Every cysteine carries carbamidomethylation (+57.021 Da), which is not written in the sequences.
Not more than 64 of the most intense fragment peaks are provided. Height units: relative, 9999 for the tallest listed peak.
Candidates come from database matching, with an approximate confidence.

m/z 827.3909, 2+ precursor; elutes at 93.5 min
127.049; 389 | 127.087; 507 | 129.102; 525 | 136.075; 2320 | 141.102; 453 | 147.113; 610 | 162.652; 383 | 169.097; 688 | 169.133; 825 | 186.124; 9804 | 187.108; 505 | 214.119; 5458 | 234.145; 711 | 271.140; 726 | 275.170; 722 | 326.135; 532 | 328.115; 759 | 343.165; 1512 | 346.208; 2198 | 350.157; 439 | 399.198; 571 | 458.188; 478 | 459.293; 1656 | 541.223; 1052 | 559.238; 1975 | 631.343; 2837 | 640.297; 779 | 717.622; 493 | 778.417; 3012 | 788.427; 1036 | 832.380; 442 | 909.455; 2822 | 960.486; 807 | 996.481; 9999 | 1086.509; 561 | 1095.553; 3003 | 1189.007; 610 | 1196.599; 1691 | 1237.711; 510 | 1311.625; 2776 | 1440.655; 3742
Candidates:
* NVEDTVSMFGDIAGAK, very strong
Modifications: none | Chemical formula: C70H112N18O26S | Theoretical neutral mass: 1652.7716 Da | Error: -2.6 ppm | Share of listed intensity explained: 82% | Bond coverage: 12 of 15 | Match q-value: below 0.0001 | Protein's organism: Bacillus subtilis | Neutral mass: 1652.767 Da | Residues the ladder does not order: N1-V2, G10-D11, G14-A15
Annotation:
| m/z | ion |
|---|---|
| 147.113 | y1 +K |
| 275.170 | y3 +GA |
| 346.208 | y4 +A |
| 459.293 | y5 +I |
| 631.343 | y7 +GD |
| 778.417 | y8 +F |
| 909.455 | y9 +M |
| 996.481 | y10 +S |
| 1095.553 | y11 +V |
| 1196.599 | y12 +T |
| 1311.625 | y13 +D |
| 1440.655 | y14 +E |
| 214.119 | b2 +NV |
| 343.165 | b3 +E |
| 458.188 | b4 +D |
| 559.238 | b5 +T |
| 129.102 | y1-H2O |
| 326.135 | b3-NH3 |
| 541.223 | b5-H2O |
| 640.297 | b6-H2O |
| 186.124 | a2 |
| 169.097 | internal-VS-H2O |
| 187.108 | internal-VS |

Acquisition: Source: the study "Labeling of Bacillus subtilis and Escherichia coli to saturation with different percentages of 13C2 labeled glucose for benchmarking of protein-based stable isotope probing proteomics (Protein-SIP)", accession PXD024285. The study covers Escherichia coli and Bacillus subtilis subsp. subtilis 6051-HGW. Conditions of this sample: strain: ATCC 6051; material: cells; medium: Bacillus minimal medium with glucose; treatment: glucose-2-13C labeling; dose: 0% 13C2 glucose (natural abundance). Protein digestion was performed with trypsin. Precursors were fragmented using HCD; instrument: Q Exactive Plus.